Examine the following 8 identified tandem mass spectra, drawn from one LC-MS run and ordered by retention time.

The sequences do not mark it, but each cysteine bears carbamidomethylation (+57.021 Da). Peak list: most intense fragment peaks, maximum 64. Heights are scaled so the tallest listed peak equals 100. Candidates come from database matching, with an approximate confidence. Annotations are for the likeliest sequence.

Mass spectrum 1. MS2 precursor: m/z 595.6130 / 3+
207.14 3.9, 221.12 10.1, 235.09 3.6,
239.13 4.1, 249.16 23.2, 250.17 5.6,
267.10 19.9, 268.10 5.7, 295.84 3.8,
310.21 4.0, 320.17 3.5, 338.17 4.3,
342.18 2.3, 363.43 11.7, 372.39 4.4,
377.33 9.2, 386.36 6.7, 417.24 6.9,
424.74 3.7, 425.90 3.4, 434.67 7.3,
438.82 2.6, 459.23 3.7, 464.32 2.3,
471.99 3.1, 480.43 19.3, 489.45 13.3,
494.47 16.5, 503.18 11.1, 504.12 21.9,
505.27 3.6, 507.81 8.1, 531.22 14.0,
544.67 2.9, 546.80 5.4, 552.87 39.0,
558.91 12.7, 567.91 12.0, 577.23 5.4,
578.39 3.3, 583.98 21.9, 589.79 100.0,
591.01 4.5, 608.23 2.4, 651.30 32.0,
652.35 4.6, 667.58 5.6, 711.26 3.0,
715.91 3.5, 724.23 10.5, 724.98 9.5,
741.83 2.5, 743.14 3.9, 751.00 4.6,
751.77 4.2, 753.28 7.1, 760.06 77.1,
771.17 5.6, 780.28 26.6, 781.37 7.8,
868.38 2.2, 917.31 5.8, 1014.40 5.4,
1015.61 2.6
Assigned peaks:
417.24  y4
504.12  y5 +S
651.30  y6 +F
780.28  y7 +E
917.31  y8 +H
459.23  y8++
1014.40  y9 +P
507.81  y9++
724.23  y12++ +NRY
760.06  y13++ +A
552.87  y14+++ +H
267.10  b2 +EH
338.17  b3 +A
608.23  b5 +NR
771.17  b6 +Y
868.38  b7 +P
434.67  b7++
503.18  b8++ +H
567.91  b9++ +E
741.83  b13++
342.18  y3-H2O
249.16  b2-H2O
320.17  b3-H2O
753.28  b6-H2O
494.47  b8-H2O++
558.91  b9-H2O++
239.13  a2
505.27  y5 13C
652.35  y6 13C
781.37  y7 13C
Rank 1: EHANRYPHEFSGGQR
Estimated confidence: 0.99
Modified residues: none | Matched intensity: 56% | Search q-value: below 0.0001 | Neutral mass: 1783.817 Da

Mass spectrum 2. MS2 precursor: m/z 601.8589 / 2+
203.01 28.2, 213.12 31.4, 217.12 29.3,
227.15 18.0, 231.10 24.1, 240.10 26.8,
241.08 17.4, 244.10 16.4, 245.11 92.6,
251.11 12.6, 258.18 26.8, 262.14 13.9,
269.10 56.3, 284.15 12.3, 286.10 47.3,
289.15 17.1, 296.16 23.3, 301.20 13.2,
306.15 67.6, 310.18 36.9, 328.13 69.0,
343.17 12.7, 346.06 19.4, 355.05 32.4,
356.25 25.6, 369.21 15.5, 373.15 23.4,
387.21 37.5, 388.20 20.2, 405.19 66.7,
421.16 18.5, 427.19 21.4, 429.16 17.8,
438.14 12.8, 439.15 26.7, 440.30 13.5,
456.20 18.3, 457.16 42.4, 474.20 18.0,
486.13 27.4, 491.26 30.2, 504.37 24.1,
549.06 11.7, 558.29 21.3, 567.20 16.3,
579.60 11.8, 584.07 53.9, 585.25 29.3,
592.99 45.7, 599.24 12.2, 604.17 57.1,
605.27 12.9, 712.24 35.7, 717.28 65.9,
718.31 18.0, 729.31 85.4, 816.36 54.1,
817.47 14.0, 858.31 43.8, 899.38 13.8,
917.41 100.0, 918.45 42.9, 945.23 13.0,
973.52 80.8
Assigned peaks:
387.21  y3 +LVR
474.20  y4 +S
258.18  b2 +KE
729.31  b6
816.36  b7 +S
240.10  b2-H2O
369.21  b3-NH3 or y3-H2O
592.99  p-H2O++
Rank 1: KEKTIESLVR
Estimated confidence: 0.90
Modified residues: none | Matched intensity: 15% | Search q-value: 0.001 | Neutral mass: 1201.703 Da

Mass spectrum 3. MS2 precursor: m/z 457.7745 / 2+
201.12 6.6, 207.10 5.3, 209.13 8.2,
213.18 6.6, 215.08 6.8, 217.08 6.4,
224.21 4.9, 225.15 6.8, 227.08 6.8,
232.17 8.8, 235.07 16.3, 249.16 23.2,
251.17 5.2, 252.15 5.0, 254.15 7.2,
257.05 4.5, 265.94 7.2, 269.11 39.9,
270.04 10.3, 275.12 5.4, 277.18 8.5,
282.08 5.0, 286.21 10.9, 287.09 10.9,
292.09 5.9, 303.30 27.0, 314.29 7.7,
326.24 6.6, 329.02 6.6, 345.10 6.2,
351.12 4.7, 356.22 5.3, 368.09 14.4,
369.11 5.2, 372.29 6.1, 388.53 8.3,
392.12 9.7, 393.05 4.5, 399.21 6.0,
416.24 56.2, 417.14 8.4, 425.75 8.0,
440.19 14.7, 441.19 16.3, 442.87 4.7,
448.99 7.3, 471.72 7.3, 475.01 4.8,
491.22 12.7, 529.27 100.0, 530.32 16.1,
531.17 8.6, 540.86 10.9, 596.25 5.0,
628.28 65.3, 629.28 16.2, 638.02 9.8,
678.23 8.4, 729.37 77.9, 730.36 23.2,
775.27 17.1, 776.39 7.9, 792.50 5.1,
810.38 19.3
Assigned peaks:
232.17  y2 +GR
303.30  y3 +A
416.24  y4 +L
529.27  y5 +I
628.28  y6 +V
729.37  y7 +T
287.09  b3 +NAT
215.08  y2-NH3
399.21  y4-NH3
269.11  b3-H2O
368.09  b4-H2O
417.14  y4 13C
530.32  y5 13C
629.28  y6 13C
730.36  y7 13C
Rank 1: NATVILAGR
Estimated confidence: 0.99
Modified residues: none | Matched intensity: 54% | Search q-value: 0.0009 | Neutral mass: 913.534 Da

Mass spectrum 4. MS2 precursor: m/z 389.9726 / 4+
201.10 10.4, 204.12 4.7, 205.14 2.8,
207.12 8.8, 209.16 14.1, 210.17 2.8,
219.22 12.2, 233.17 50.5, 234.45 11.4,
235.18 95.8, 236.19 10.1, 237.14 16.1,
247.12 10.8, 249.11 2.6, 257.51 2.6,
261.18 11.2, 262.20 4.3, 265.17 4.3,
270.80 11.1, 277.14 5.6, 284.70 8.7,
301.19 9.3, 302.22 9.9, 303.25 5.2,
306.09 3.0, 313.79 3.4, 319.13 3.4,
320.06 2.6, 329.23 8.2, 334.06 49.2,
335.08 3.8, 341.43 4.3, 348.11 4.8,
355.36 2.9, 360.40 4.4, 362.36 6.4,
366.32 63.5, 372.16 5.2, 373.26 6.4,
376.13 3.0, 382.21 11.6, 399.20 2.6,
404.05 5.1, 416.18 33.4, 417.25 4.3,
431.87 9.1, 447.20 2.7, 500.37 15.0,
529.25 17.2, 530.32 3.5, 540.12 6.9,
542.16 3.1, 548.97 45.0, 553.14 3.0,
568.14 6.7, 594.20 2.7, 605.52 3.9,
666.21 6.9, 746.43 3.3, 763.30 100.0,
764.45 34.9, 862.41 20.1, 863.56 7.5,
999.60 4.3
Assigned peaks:
329.23  y3 +GPR
416.18  y4 +S
529.25  y5 +L
265.17  y5++
763.30  y7 +PH
382.21  y7++
862.41  y8 +V
431.87  y8++
999.60  y9 +H
500.37  y9++
334.06  y9+++
548.97  y10++ +P
366.32  y10+++
201.10  b2 +TV
348.11  b3 +F
399.20  y4-NH3
417.25  y4 13C
764.45  y7 13C
863.56  y8 13C
Rank 1: TVFLPHVPHLSGPR
Estimated confidence: 0.99
Modified residues: none | Matched intensity: 52% | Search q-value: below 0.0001 | Neutral mass: 1555.861 Da

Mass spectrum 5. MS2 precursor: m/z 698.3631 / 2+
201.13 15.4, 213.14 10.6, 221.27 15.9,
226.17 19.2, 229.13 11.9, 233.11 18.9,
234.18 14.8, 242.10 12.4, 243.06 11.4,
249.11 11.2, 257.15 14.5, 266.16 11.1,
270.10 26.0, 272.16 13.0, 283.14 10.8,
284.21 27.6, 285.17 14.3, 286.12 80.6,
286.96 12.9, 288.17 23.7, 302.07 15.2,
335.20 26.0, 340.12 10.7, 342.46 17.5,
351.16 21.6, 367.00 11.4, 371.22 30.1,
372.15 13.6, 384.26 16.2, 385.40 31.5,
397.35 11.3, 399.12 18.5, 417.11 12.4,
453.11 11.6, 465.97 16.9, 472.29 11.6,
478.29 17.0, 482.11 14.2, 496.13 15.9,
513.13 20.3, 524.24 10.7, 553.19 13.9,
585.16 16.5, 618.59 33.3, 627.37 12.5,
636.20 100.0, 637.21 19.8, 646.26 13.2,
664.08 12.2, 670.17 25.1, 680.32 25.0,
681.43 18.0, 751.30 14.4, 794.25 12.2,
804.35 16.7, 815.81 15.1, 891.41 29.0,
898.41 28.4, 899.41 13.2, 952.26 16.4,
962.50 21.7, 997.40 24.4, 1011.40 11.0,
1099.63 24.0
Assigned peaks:
335.20  y3 +TSK
482.11  y4 +F
636.20  y6 +PG
751.30  y7 +D
898.41  y8 +F
997.40  y9 +V
286.12  b3 +IGD
399.12  b4 +I
627.37  b6-H2O
371.22  a4
637.21  y6 13C
899.41  y8 13C
Rank 1: IGDIVFDPGFTSK
Estimated confidence: 0.99
Modified residues: none | Matched intensity: 31% | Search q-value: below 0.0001 | Neutral mass: 1394.712 Da

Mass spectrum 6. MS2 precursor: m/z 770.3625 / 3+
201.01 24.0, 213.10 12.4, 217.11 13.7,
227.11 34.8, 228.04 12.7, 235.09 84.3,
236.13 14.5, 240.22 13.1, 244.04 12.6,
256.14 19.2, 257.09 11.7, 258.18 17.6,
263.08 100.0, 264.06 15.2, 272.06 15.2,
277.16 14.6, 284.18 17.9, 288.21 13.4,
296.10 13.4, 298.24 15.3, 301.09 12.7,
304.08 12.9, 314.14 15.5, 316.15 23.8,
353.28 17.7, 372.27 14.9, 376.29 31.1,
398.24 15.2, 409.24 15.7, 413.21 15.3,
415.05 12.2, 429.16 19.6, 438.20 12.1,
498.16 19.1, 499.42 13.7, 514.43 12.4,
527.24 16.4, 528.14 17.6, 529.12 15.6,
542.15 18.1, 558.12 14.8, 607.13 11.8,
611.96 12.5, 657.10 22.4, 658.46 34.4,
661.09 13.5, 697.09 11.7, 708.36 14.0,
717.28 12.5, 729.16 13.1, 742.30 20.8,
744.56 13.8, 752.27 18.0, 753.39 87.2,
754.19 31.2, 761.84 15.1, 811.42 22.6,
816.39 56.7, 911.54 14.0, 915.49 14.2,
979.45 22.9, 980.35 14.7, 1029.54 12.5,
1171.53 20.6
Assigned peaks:
304.08  y2 +ER
498.16  y4 +GH
658.46  y5 +C
729.16  y6 +A
816.39  y7 +S
979.45  y8 +Y
611.96  y10++ +NE
753.39  y12++ +PW
263.08  b2 +VY
376.29  b3 +L
657.10  b11-H2O++
235.09  a2
980.35  y8 13C
Rank 1: VYLLSLDPWNEYSACGHER
Estimated confidence: 0.99
Modified residues: only the fixed ones | Matched intensity: 38% | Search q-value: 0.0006 | Neutral mass: 2308.066 Da

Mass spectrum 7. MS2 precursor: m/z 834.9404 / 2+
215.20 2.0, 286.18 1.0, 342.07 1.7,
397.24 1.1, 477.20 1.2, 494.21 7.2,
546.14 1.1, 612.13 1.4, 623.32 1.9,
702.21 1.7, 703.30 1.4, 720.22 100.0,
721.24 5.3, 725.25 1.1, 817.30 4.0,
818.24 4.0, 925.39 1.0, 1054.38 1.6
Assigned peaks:
725.25  y6
Rank 1: TLAESIESILSQSYK
Estimated confidence: 0.90
Modified residues: none | Matched intensity: 1% | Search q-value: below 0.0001 | Neutral mass: 1667.866 Da

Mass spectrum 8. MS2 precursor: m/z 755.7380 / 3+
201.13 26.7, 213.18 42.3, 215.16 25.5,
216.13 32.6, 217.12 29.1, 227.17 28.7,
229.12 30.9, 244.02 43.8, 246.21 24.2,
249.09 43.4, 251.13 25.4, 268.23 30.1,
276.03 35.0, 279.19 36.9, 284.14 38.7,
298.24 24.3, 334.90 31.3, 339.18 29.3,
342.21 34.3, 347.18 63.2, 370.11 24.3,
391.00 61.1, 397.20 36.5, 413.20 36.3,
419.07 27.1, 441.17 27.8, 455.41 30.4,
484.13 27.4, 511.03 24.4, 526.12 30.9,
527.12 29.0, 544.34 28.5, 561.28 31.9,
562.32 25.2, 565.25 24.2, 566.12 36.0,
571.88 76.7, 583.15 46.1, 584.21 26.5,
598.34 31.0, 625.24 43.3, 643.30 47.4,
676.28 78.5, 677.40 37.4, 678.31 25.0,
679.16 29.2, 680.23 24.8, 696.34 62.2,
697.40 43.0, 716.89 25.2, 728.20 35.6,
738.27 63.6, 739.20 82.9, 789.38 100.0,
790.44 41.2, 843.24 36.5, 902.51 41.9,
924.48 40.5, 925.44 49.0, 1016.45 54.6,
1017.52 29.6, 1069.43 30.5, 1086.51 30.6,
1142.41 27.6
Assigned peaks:
246.21  y2 +VK
347.18  y3 +T
561.28  y5 +TL
676.28  y6 +D
789.38  y7 +L
902.51  y8 +L
1016.45  y9 +N
1069.43  y18++
583.15  b5
696.34  b6 +I
1086.51  b9 +FQD
625.24  b10++ +Y
739.20  b12++ +NL
419.07  b4-NH3
565.25  b5-H2O
677.40  y6 13C
790.44  y7 13C
1017.52  y9 13C
Rank 1: QHLGFIFQDYNLLDTLTVK
Estimated confidence: 0.99
Modified residues: none | Matched intensity: 35% | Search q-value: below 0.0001 | Neutral mass: 2264.192 Da

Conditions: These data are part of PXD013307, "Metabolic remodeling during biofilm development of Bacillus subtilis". Sample source (organism): Bacillus subtilis subsp. subtilis NCIB 3610 = ATCC 6051 = DSM 10. Sample details: strain: NCIB 3610; material: pellicle biofilm cells; time: 28 h. The proteins had been digested by trypsin. Which fragmentation method? HCD. Low-resolution MS/MS; allow 0.5 m/z on fragment masses.